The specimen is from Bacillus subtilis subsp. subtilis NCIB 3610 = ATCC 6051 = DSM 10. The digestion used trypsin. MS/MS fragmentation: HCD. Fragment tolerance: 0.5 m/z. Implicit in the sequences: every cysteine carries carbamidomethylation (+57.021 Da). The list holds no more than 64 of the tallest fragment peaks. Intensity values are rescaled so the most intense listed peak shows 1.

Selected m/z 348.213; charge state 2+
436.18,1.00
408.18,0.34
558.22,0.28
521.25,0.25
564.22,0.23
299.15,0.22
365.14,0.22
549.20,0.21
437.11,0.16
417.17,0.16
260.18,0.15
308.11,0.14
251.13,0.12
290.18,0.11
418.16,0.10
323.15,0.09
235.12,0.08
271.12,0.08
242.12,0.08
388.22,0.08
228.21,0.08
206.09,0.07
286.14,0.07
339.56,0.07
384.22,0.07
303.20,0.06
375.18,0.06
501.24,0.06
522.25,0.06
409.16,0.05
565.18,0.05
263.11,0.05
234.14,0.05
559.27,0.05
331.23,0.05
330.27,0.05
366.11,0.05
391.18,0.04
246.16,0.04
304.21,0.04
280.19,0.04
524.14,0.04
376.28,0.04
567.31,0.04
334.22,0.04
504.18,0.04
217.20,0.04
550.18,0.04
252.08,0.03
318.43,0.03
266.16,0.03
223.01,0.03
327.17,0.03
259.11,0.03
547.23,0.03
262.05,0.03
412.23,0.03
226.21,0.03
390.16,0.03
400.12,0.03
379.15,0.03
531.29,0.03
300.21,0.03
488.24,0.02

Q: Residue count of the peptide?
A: 7 residues.

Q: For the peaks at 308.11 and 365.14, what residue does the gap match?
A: The gap amounts to 57.03; the matching residue is glycine (G) at residue mass 57.02.

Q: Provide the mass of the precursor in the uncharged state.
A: (m/z − 1.00728) × 2 = 694.411 Da.

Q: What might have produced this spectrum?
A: HGIGAIK, probability 99%

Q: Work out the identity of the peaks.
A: 260.18: y2+; 331.23: y3+; 388.22: y4+; 501.24: y5+; 251.13: y5++; 558.22: y6+; 308.11: b3+; 365.14: b4+; 436.18: b5+; 549.20: b6+; 290.18: b3-H2O+; 531.29: b6-H2O+; 408.18: a5+; 521.25: a6+; 366.11: b4+ iso1; 437.11: b5+ iso1; 550.18: b6+ iso1; 559.27: y6+ iso1

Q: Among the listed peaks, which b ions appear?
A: b3, b4, b5 and b6.

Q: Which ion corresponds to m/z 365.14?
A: The ion observed at m/z 365.14 is b4+. It represents the first 4 residues (HGIG), charge 1+.